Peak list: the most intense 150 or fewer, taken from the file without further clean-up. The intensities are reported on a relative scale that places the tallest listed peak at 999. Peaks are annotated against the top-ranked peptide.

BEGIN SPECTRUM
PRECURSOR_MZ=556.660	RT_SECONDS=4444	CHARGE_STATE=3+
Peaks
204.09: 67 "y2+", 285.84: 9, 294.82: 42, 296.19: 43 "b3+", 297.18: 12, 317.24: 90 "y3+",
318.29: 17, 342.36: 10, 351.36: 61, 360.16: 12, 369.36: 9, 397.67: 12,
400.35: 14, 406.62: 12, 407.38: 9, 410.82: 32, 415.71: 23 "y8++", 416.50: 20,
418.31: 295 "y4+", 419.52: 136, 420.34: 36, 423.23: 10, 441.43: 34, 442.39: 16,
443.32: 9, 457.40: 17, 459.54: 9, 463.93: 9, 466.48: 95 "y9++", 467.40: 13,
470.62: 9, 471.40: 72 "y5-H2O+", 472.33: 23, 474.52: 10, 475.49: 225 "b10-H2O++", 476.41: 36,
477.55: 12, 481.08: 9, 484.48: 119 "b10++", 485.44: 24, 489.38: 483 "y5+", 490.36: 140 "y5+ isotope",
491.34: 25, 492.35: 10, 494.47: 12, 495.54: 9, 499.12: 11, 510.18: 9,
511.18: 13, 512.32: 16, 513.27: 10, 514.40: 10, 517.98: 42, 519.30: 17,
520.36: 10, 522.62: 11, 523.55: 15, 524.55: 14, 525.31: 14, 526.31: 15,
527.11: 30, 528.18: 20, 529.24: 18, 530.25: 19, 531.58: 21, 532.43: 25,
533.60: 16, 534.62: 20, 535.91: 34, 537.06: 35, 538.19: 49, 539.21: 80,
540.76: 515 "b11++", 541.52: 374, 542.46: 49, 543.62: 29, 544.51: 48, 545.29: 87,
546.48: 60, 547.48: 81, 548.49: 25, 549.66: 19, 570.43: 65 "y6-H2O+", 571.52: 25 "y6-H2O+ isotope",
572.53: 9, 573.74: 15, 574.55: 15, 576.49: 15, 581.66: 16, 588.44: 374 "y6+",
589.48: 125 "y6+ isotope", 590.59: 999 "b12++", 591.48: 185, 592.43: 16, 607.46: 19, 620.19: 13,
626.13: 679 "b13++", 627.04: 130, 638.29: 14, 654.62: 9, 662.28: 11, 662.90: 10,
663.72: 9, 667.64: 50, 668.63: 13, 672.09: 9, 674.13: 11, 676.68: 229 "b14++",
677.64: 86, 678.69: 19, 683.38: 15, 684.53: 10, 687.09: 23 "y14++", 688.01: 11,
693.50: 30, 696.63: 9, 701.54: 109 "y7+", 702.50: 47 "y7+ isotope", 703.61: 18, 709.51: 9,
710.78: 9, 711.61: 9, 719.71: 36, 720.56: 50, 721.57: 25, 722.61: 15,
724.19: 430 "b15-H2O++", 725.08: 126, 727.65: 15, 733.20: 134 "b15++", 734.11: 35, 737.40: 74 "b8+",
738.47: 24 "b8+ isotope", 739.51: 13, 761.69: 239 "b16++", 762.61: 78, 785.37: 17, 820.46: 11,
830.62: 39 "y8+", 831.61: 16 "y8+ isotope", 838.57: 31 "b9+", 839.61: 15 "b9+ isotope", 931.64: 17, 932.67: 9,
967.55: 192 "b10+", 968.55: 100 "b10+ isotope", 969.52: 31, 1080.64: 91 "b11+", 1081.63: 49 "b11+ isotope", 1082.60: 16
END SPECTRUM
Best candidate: VPVPTGSVTELVATLGK
How sure: confident
Modifications: none
Backbone bonds with an ion: 10 of 16
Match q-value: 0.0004
Source protein: Glyceraldehyde-3-phosphate dehydrogenase (gapA, A0A0H1UZQ7)
Protein's organism: Streptococcus agalactiae
Neutral mass: 1666.958 Da
Residues the ladder does not order: V1-V3, P4-V8

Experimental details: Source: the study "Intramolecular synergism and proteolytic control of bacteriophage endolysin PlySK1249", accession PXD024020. Species in the dataset: Streptococcus agalactiae FSL S3-026 and Streptococcus dysgalactiae subsp. equisimilis SK1249. Protease for the digest: trypsin. Fragments were measured at unit resolution, so match them within 0.5 m/z.